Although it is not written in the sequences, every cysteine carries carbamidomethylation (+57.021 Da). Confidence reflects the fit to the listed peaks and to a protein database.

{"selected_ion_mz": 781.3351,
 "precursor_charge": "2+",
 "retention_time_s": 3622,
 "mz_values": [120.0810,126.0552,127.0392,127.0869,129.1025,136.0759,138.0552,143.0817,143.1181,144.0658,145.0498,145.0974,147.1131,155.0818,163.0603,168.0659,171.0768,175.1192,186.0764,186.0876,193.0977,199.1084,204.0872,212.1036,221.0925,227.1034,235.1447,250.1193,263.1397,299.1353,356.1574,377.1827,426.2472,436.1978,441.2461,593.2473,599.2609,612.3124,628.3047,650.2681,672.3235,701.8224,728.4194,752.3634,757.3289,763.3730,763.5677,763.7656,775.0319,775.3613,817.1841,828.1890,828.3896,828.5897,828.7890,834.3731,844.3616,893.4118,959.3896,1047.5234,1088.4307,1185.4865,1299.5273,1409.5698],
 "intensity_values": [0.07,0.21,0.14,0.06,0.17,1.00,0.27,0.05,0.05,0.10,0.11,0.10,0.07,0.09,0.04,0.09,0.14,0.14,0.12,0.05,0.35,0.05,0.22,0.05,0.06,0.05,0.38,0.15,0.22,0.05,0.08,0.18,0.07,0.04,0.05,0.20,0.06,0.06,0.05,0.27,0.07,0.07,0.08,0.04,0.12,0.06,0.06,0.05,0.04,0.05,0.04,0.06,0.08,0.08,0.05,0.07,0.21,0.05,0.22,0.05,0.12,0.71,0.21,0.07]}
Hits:
1. YVNPEDSGTYTCR (firm, 99%)
Mods: only the fixed ones
Calculated mass: 1560.6515 Da
Explained intensity: 51%
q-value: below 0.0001
Protein match: KETTIN (Bmkettin, Q8T103)
Residues: 1775-1787
Fragment assignments: 175.1192 -> y(1); 436.1978 -> y(3); 599.2609 -> y(4); 757.3289 -> y(6); 844.3616 -> y(7); 959.3896 -> y(8); 1088.4307 -> y(9); 1185.4865 -> y(10); 593.2473 -> y(10) 2+; 1299.5273 -> y(11); 650.2681 -> y(11) 2+; 263.1397 -> b(2); 377.1827 -> b(3); 235.1447 -> a(2); 199.1084 -> int PE-CO; 212.1036 -> int NP; 227.1034 -> int PE; 136.0759 -> imm(Y)

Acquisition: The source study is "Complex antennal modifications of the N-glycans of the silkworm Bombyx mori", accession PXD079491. Sample from Bombyx mori. Sample details: extract: HILIC glycopeptide enrichment, trypsin in-solution digest. The digesting enzyme was trypsin. Instrument: Q Exactive HF; fragmentation: HCD.